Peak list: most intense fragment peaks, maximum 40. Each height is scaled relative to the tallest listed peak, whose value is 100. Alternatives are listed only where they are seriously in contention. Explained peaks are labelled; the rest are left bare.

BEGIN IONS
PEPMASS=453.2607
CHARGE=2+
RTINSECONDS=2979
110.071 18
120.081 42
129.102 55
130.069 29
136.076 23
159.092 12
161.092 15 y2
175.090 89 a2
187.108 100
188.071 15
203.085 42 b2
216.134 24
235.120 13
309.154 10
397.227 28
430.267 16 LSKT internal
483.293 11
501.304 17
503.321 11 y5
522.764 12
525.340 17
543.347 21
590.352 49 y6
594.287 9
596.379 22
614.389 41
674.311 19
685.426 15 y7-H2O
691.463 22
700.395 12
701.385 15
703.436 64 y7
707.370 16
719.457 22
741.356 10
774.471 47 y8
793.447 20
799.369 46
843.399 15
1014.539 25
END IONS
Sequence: MALSKTIAA [near certain]
Modified residues: none
Elemental formula: C39H72N10O12S
Calculated monoisotopic mass: 904.5052 Da
Mass error: +1.8 ppm
Matched intensity: 32%
Bonds covered: 5 of 8
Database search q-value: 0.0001
From protein: Exocyst complex component 6B (EXOC6B, Q9Y2D4)
Observed mass: 904.507 Da

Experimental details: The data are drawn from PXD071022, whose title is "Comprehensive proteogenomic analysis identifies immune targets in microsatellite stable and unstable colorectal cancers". The biological source of the sample is Homo sapiens. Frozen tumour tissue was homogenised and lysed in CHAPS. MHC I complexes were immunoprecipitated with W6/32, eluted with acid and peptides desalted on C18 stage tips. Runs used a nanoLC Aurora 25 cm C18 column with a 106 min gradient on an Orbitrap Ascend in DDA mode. Experimental condition: material: primary tumor tissue (colon); clinical group: colorectal adenocarcinoma; extract: HLA class I peptides (W6/32 immunoprecipitation). Enzyme: none (no digestion step). Mass spectrometer: Orbitrap Ascend.